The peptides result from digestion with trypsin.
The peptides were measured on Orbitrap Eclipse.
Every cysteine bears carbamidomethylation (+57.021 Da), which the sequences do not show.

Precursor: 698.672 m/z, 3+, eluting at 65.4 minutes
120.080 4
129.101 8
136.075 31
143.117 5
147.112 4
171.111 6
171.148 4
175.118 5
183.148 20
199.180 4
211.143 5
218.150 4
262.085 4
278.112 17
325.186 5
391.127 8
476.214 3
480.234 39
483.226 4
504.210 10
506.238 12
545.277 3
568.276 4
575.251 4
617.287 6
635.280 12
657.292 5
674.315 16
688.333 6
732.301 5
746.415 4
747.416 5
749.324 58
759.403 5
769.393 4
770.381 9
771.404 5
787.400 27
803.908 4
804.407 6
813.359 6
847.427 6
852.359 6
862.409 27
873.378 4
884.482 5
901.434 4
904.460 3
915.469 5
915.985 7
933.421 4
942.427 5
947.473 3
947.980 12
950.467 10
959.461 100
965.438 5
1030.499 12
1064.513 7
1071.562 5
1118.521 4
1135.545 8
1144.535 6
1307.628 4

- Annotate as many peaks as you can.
  129.10  y_1-H2O+
136.08  imm Y
143.12  a_2+
147.11  y_1+
171.11  b_2+
183.15  int. PI-CO
211.14  int. PI
218.15  y_2+
262.09  int. NM[+15.9949]
278.11  int. YN
325.19  int. PIN
391.13  int. NM[+15.9949]E
480.23  y_8++
504.21  int. LNM[+15.9949]E
506.24  y_4+
545.28  b_5+
635.28  y_5+
657.29  b_6-NH3+
674.32  b_6+
732.30  y_6-NH3+
749.32  y_6+
759.40  a_7+
769.39  b_7-H2O+
770.38  b_7-NH3+
787.40  b_7+
862.41  y_7+
942.43  y_8-NH3+
950.47  b_8+
959.46  y_8+
1030.50  y_9+
1064.51  b_9+
1118.52  b_10-NH3+
1135.55  b_10+
1144.54  y_10+

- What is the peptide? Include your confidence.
  VALNM[+15.9949]EIYNAPINECQAK, 99%

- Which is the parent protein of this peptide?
  DUF7781 domain-containing protein (KIW84_040646, A0A9D5AQ22, Pisum sativum), residues 39 to 56.

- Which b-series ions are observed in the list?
  b2, b5, b6, b7, b8, b9 and b10.